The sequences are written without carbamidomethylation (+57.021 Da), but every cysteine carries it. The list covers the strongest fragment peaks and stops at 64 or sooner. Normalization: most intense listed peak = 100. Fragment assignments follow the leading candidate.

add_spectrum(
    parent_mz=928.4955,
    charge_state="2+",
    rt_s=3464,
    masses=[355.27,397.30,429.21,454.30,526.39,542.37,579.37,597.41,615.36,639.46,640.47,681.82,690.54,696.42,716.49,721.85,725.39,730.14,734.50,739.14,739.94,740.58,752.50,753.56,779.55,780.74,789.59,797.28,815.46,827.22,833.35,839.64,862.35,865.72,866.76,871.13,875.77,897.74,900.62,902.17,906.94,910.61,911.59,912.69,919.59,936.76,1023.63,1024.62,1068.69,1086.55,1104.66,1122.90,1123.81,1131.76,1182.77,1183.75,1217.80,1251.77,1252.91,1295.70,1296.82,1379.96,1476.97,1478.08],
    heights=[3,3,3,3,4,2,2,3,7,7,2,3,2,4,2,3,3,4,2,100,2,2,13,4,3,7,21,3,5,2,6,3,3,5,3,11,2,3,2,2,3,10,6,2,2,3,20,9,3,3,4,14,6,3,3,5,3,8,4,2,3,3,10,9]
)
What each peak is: y3 (397.30) | y4 (526.39) | y5 (639.46) | y6 (752.50) | y7 (865.72) | y8 (936.76) | y9 (1023.63) | y10 (1122.90) | y11 (1251.77) | y12 (1379.96) | y12 2+ (690.54) | y13 (1476.97) | y13 2+ (739.14) | y14 2+ (789.59) | y15 2+ (871.13) | b7 (833.35) | b11 (1217.80) | y8-NH3 (919.59) | b6-H2O (716.49) | b7-H2O (815.46) | b10-H2O (1086.55) | y5 isotope (640.47) | y6 isotope (753.56) | y7 isotope (866.76) | y9 isotope (1024.62) | y10 isotope (1123.81) | y11 isotope (1252.91) | y13 isotope (1478.08)
Candidates:
1) DYTPQEVSAIILEHLK: 99%
Modified residues: none | Precursor mass error: +2.0 ppm | Matched intensity: 70% | Backbone bonds with an ion: 13 of 15 | Neutral mass: 1854.976 Da | Residues the ladder does not order: H14-K16

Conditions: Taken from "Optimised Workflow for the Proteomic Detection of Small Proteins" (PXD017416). Taxon: Bacillus subtilis subsp. subtilis str. 168. The sample: strain: 168 trp+; material: cells (intracellular proteins); extract: Lys-C digest; method: LTQ Orbitrap Elite, CID. Spectra were acquired by CID fragmentation. Fragment tolerance: 0.5 m/z.